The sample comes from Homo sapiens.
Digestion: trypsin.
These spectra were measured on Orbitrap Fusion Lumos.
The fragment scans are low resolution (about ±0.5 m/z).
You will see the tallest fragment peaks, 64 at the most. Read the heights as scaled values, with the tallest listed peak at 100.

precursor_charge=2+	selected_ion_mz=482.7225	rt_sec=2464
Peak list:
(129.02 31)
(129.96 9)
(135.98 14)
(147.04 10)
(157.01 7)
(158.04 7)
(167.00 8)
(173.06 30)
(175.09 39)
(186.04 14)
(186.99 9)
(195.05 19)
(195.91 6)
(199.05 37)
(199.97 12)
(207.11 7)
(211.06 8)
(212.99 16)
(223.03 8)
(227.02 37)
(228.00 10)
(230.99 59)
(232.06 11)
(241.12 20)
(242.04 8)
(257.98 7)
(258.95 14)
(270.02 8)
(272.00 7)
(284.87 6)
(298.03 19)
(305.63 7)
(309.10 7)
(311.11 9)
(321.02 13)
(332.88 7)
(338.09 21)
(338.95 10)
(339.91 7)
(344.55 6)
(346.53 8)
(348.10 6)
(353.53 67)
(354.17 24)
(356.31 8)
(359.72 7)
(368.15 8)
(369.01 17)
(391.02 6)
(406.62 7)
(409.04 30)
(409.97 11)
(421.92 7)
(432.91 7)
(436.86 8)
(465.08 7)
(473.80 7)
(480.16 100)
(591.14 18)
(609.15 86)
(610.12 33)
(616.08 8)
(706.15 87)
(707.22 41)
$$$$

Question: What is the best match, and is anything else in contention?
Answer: {"EEPEAAYR": 0.99}

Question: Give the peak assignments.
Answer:
m/z 135.98: imm Y
m/z 157.01: y1-H2O
m/z 158.04: y1-NH3
m/z 175.09: y1
m/z 230.99: a2
m/z 258.95: b2
m/z 321.02: y2-NH3
m/z 338.09: y2
m/z 353.53: y6^2+
m/z 391.02: y3-H2O
m/z 409.04: y3
m/z 409.97: y3 isotope
m/z 480.16: y4
m/z 591.14: y5-H2O
m/z 609.15: y5
m/z 610.12: y5 isotope
m/z 706.15: y6
m/z 707.22: y6 isotope

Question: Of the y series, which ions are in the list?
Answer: y1, y2, y3, y4, y5 and y6.

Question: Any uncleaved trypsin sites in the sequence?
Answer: It has none.

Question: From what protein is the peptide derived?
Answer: Chondroitin sulfate proteoglycan 4 (CSPG4, Q6UVK1), residues 1973 to 1980.

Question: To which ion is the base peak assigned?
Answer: Ion: y4. m/z: 480.16. Corresponds to the last 4 residues (AAYR), charge 1+.